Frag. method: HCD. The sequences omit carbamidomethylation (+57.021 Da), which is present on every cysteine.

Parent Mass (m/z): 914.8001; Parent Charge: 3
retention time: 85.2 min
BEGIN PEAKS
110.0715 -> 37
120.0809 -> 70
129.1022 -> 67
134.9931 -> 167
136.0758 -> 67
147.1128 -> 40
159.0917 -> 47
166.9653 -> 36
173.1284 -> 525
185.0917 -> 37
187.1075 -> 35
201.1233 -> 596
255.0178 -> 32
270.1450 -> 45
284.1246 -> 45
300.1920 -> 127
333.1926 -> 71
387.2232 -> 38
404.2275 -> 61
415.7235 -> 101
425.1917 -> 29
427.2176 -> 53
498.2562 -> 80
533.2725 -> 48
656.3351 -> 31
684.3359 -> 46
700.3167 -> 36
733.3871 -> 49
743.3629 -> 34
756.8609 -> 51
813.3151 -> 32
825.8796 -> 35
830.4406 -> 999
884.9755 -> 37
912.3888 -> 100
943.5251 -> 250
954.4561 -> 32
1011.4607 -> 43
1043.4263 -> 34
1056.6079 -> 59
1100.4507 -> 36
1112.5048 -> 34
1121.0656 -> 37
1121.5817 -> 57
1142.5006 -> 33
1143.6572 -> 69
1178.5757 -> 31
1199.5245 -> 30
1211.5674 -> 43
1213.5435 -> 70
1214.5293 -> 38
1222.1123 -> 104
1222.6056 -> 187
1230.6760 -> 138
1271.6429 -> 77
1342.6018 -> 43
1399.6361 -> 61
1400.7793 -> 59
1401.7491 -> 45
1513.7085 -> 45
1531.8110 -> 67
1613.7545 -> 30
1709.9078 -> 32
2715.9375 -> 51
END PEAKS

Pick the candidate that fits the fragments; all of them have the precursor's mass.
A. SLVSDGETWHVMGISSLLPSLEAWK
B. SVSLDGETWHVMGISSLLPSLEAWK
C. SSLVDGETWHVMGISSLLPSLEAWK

Option A: SLVSDGETWHVMGISSLLPSLEAWK.

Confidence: near certain, 99%
Peaks accounted for: 110.0715 [imm(H)], 129.1022 [y1-H2O], 147.1128 [y1], 159.0917 [imm(W)], 173.1284 [a2], 185.0917 [internal PS], 187.1075 [internal VS], 201.1233 [b2], 300.1920 [b3], 333.1926 [y2], 387.2232 [b4], 404.2275 [y3], 415.7235 [y7++], 425.1917 [internal TWH], 427.2176 [internal PSLE], 498.2562 [internal PSLEA], 533.2725 [y4], 684.3359 [internal PSLEAW], 700.3167 [b13++], 733.3871 [y6], 756.8609 [b14++], 830.4406 [y7], 943.5251 [y8], 1056.6079 [y9], 1112.5048 [b10], 1121.0656 [y20++], 1178.5757 [y21++], 1211.5674 [b11], 1222.1123 [y22++], 1222.6056 [y22++ iso1], 1230.6760 [y11], 1271.6429 [y23++], 1342.6018 [b12], 1399.6361 [b13], 1400.7793 [y13], 1531.8110 [y14]